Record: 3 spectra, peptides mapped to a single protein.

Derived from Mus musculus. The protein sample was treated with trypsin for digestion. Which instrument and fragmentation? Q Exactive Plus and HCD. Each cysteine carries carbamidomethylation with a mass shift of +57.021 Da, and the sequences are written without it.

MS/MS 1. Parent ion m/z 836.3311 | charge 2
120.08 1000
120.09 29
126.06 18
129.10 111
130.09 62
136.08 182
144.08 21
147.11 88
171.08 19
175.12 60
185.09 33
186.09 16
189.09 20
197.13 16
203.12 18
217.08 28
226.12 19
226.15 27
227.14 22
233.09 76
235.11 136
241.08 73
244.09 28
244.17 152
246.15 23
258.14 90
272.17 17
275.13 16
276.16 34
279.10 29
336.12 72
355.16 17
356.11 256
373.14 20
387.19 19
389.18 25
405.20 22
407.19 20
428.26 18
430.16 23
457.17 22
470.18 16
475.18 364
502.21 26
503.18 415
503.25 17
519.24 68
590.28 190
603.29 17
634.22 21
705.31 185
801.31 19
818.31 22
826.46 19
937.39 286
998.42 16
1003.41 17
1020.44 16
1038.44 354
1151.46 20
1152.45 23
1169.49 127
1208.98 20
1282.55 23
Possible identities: {"[Gln->pyro-Glu]-QEDFMTTMDANEEK": "almost certain"}
Labelled peaks:
120.08 Imm-F
129.10 y1-H2O
130.09 y1-NH3
147.11 y1
186.09 internal AN
233.09 internal MT
241.08 b2
244.09 internal NE
258.14 y2-H2O
276.16 y2
356.11 b3
387.19 y3-H2O
405.20 y3
430.16 internal DANE
475.18 a4
502.21 y4-NH3
503.18 b4
519.24 y4
590.28 y5
634.22 b5
705.31 y6
818.31 b7-H2O
937.39 y8
1038.44 y9
1151.46 y10-H2O
1152.45 y10-NH3
1169.49 y10

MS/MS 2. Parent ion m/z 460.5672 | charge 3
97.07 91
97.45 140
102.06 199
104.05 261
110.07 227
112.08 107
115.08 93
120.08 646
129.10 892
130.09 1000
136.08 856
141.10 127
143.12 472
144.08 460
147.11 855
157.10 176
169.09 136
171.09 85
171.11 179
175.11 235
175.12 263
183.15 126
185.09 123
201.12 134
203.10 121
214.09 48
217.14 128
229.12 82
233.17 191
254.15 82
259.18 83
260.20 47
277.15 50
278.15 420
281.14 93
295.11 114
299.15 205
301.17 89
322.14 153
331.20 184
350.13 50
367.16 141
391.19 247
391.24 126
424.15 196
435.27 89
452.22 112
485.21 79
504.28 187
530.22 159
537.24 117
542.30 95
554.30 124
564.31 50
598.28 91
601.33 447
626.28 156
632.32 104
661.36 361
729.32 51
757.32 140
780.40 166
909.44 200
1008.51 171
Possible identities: {"FM[Oxidation]ELLEPLSER": "almost certain"}
Labelled peaks:
102.06 Imm-E
104.05 Imm-M
120.08 Imm-F
175.12 y1
295.11 b2
301.17 y5 2+
391.19 y3
424.15 b3
504.28 y4
537.24 b4
601.33 y5

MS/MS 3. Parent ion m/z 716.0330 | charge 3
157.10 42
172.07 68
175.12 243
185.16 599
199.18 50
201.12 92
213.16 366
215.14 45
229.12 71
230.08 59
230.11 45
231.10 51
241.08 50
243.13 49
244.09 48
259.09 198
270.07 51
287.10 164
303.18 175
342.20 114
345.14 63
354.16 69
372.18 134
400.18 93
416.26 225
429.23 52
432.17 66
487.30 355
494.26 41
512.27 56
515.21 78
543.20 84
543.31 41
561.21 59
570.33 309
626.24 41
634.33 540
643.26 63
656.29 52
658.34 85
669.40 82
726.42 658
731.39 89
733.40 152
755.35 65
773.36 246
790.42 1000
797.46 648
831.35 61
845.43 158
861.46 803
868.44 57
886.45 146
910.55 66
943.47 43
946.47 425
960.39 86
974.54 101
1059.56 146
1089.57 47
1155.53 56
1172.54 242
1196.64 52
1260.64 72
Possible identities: {"VIESTQDLGNDLAGVM[Oxidation]ALQR": "almost certain"}
Labelled peaks:
157.10 internal GV
172.07 internal GN
175.12 y1
185.16 a2
201.12 internal DL-CO
213.16 b2
215.14 internal IE-CO
229.12 internal DL
230.08 internal ND
230.11 internal TQ
243.13 internal IE
244.09 internal QD
287.10 internal GND
303.18 y2
342.20 b3
345.14 internal TQD
400.18 internal DLGN
416.26 y3
429.23 b4
432.17 internal STQD
487.30 y4
512.27 b5-H2O
570.33 y5-CH4SO
634.33 y5
658.34 b6
669.40 y6-CH4SO
726.42 y7-CH4SO
733.40 y6
755.35 b7-H2O
773.36 b7
790.42 y7
797.46 y8-CH4SO
861.46 y8
868.44 b8-H2O
886.45 b8
943.47 b9
974.54 y9
1089.57 y10
1172.54 b11
1196.64 y12-CH4SO
1260.64 y12

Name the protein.
Spectrin beta chain, non-erythrocytic 1 (Sptbn1, Q62261).